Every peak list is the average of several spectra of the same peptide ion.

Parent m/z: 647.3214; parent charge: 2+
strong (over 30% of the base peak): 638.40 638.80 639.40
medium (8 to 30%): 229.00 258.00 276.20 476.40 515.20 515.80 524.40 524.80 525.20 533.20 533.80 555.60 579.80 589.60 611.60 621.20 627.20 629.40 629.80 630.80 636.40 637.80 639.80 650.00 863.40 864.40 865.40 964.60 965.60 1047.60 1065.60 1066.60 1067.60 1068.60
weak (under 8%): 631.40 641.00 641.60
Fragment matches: 276.20: y(2), 476.40: y(4), 589.60: y(5), 863.40: y(7), 964.60: y(8), 1065.60: y(9), 229.00: b(2), 1047.60: y(9)-H2O, 638.40: prec-H2O²⁺, 1066.60: y(9) iso1
Peptide candidates:
  VETTC[+57.0215]NLTVEK, high, 99%
Modified residues: carbamidomethylation on C5
Calculated mass: 1292.6282 Da
Order not shown by the fragments: V1-E2, C5-N6, T8-V9, E10-K11

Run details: This sample is of Danio rerio origin. How were the ions fragmented? By CID. Expect fragment mass errors of up to 0.5 m/z.